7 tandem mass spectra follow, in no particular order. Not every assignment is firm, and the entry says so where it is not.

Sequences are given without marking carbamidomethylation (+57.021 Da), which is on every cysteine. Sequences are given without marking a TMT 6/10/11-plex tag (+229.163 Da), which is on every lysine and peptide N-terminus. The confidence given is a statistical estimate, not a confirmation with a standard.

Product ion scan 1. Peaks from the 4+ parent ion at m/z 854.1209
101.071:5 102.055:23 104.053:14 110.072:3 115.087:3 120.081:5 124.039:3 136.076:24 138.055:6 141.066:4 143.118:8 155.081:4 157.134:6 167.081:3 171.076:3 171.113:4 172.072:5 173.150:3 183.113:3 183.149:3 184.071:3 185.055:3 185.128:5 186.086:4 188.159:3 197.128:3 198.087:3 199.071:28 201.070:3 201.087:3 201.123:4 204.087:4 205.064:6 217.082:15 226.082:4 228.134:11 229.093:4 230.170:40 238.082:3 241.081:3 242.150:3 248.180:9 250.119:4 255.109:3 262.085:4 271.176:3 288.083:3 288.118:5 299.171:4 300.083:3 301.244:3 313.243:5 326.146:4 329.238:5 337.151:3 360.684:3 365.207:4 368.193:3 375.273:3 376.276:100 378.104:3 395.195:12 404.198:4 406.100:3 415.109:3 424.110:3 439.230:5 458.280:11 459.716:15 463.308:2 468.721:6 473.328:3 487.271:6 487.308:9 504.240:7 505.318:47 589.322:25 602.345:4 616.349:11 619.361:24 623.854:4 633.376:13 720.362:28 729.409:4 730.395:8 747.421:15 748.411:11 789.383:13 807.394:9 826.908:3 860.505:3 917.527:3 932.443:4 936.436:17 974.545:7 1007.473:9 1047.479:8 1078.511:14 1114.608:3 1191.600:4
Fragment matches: no assignments
Sequence: unknown

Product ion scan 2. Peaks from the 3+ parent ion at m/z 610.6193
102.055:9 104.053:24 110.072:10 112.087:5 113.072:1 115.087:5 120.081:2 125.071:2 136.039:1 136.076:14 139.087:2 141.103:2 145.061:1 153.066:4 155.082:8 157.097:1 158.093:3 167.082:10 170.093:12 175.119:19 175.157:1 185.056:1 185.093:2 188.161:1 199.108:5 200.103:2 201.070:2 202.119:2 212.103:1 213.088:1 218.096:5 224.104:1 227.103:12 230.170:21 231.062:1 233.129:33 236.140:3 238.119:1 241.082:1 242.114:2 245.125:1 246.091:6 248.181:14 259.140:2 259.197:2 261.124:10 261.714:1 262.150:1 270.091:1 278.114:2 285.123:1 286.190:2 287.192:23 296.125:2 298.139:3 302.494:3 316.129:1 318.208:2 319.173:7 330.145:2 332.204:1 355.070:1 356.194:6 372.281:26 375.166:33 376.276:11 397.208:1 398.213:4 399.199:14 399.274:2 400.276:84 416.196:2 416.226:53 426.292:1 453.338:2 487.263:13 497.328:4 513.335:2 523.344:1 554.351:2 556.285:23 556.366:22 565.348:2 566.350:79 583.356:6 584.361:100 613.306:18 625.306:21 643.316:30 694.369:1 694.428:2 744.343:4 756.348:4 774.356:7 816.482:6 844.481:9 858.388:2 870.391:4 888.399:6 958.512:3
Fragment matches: 175.119 = y_1 +R | 262.150 = y_2 +S | 319.173 = y_3 +G | 416.226 = y_4 +P | 487.263 = y_5 +A | 287.192 = b_1 +G | 400.276 = b_2 +L | 497.328 = b_3 +P | 584.361 = b_4 +S | 844.481 = b_6 +PY | 958.512 = b_7 +N | 158.093 = y_1-NH3 | 245.125 = y_2-NH3 | 398.213 = y_4-H2O | 399.199 = y_4-NH3 | 200.103 = y_4-NH3++ | 556.285 = y_6-H3PO4 | 643.316 = y_7-H3PO4 | 774.356 = y_8-H3PO4 | 888.399 = y_9-H3PO4 | 566.350 = b_4-H2O | 259.197 = a_1 | 372.281 = a_2 | 556.366 = a_4 | 816.482 = a_6 | 145.061 = internal GS | 155.082 = internal PG | 157.097 = internal PS-CO | 167.082 = internal PS-H2O | 185.093 = internal PS | 218.096 = internal NM-CO | 224.104 = internal PGS-H2O | 233.129 = internal PY-CO | 242.114 = internal PGS | 246.091 = internal NM | 261.124 = internal PY | 278.114 = internal YN | 375.166 = internal PYN | 104.053 = M immonium | 112.087 = R-NH3 immonium | 136.076 = Y immonium | 230.170 = whole tag
Sequence: GLPSPYNMSS[+79.9663]APGSR
Confidence in the match: 95%
Runners-up: GLPSPYNMS[+79.9663]SAPGSR (confidence 5%)
Localization is not certain.
Mods: phosphorylation on S10
Calculated monoisotopic mass: 1828.8382 Da
Bond coverage: 11 of 14
Order not shown by the fragments: P5-Y6, M8-S10

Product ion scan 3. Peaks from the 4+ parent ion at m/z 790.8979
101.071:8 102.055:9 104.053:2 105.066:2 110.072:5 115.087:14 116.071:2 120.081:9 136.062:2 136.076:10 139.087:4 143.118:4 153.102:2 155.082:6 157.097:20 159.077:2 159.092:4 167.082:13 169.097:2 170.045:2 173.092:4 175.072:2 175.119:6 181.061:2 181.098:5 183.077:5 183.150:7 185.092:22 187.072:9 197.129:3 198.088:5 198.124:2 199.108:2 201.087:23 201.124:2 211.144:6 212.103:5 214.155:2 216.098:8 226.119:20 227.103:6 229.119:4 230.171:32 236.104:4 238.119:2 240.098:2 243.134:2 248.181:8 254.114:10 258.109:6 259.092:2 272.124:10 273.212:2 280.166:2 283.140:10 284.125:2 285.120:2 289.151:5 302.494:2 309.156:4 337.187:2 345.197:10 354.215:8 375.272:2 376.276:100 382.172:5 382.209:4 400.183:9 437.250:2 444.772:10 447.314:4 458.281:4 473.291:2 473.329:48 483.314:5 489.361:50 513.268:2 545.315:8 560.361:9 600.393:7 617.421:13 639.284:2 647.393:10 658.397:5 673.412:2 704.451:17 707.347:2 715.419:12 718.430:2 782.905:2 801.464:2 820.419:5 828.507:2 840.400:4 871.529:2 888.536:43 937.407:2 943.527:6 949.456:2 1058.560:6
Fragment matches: no assignments
Sequence: none found

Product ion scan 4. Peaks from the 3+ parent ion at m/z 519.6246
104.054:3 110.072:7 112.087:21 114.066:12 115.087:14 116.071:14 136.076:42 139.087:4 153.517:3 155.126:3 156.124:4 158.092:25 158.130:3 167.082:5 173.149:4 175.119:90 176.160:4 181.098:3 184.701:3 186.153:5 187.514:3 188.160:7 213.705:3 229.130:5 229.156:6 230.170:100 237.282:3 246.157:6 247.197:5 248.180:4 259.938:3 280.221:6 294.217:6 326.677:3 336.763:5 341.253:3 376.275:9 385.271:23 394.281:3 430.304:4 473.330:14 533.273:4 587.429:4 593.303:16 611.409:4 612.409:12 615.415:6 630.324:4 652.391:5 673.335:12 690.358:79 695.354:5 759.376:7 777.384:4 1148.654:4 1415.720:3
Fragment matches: 175.119 = y_1 +R | 246.157 = y_2 +A | 593.303 = y_5 +PSY | 690.358 = y_6 +P | 587.429 = b_1 +K | 294.217 = b_1++ | 1148.654 = b_6 | 158.092 = y_1-NH3 | 229.130 = y_2-NH3 | 673.335 = y_6-NH3 | 759.376 = y_7-H3PO4 | 385.271 = b_3-H3PO4++ | 112.087 = R-NH3 immonium | 136.076 = Y immonium | 230.170 = whole tag
Sequence: KIS[+79.9663]PPSYAR
Confidence in the match: 99%
Mods: phosphorylation on S3
Calculated monoisotopic mass: 1555.8529 Da
Bond coverage: 6 of 8
Order not shown by the fragments: I2-S3, P5-S6

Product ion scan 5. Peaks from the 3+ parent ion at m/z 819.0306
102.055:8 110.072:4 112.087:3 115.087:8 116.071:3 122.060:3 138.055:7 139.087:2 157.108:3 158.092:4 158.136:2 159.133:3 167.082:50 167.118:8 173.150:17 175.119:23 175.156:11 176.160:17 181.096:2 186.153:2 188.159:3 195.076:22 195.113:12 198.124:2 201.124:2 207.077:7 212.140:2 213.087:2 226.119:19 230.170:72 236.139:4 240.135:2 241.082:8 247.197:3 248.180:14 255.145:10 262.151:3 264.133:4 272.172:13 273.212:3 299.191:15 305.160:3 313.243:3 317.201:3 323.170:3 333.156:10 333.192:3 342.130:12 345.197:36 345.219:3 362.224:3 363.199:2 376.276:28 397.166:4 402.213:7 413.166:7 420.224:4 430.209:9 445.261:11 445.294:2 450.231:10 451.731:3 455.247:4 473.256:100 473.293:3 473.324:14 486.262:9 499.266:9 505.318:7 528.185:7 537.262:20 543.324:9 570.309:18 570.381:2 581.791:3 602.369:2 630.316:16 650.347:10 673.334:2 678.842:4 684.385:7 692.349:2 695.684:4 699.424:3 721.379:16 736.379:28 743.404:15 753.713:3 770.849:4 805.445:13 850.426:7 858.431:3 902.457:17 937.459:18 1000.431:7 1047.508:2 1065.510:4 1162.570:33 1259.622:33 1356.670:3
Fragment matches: 175.119 = y_1 +R | 262.151 = y_2 +S | 363.199 = y_3 +T | 450.231 = y_4 +S | 537.262 = y_5 +S | 650.347 = y_6 +L | 721.379 = y_7 +A | 850.426 = y_8 +E | 937.459 = y_9 +S | 1065.510 = y_10 +Q | 1162.570 = y_11 +P | 581.791 = y_11++ | 1259.622 = y_12 +P | 630.316 = y_12++ | 1356.670 = y_13 +P | 678.842 = y_13++ | 345.197 = b_1 +D | 473.256 = b_2 +Q | 570.309 = b_3 +P | 157.108 = y_1-H2O | 158.092 = y_1-NH3 | 1047.508 = y_10-H2O | 455.247 = b_2-H2O | 736.379 = b_5-H3PO4 | 1000.431 = b_7-H3PO4 | 317.201 = a_1 | 445.261 = a_2 | 167.118 = internal PP-CO | 195.113 = internal PP | 198.124 = internal QP-CO | 201.124 = internal LS | 226.119 = internal QP | 323.170 = internal QPP | 420.224 = internal PPPQ | 102.055 = E immonium | 112.087 = R-NH3 immonium | 230.170 = whole tag
Sequence: DQPPS[+79.9663]PS[+79.9663]PPPQSEALSSTSR isolated at M+1
Confidence in the match: 99%
Mods: phosphorylation on S5 and phosphorylation on S7
Calculated monoisotopic mass: 2453.0716 Da
Bond coverage: 16 of 19
Order not shown by the fragments: P4-S7

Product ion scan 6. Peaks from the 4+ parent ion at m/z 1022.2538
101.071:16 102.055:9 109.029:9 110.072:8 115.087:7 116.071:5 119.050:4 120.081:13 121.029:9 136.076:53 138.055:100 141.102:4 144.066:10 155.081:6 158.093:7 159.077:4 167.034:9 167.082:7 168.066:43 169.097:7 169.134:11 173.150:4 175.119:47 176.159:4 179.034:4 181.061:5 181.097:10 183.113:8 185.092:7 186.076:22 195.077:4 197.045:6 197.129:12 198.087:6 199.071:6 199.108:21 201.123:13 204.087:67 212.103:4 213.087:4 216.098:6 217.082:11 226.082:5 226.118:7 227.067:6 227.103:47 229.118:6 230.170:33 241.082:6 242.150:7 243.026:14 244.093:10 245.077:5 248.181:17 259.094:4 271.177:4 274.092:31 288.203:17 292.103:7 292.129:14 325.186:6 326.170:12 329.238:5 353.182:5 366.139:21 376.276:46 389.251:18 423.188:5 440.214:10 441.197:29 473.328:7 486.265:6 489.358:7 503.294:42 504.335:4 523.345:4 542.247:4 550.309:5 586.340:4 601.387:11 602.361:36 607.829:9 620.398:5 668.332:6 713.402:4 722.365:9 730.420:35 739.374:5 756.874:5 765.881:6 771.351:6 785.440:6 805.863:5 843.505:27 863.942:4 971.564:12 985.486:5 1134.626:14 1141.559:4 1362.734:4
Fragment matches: no assignments
Sequence: unassigned

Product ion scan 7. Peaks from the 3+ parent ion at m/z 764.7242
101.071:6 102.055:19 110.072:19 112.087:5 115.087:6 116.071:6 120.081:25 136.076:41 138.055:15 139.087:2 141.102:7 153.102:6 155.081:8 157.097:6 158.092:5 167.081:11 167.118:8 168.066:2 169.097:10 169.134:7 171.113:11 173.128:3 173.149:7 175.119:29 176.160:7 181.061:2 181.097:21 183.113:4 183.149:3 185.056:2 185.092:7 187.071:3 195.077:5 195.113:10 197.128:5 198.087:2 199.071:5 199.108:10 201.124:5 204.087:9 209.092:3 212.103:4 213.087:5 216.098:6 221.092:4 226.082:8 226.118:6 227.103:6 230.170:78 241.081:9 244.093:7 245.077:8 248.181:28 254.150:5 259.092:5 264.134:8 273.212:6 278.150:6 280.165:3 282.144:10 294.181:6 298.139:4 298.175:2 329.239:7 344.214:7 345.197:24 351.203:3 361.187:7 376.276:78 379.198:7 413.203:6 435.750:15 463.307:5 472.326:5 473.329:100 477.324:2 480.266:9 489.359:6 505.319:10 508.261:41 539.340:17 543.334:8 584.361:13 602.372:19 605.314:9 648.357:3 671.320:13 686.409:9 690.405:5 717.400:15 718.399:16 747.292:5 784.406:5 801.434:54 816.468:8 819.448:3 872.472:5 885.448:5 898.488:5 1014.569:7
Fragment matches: no assignments
Sequence: no peptide assigned

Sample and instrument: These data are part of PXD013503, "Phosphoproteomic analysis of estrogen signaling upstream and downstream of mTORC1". Origin (species): Homo sapiens. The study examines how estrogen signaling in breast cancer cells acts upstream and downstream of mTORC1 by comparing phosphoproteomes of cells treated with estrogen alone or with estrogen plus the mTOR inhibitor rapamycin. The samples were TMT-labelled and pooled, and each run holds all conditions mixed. Mass spectrometer: Q Exactive.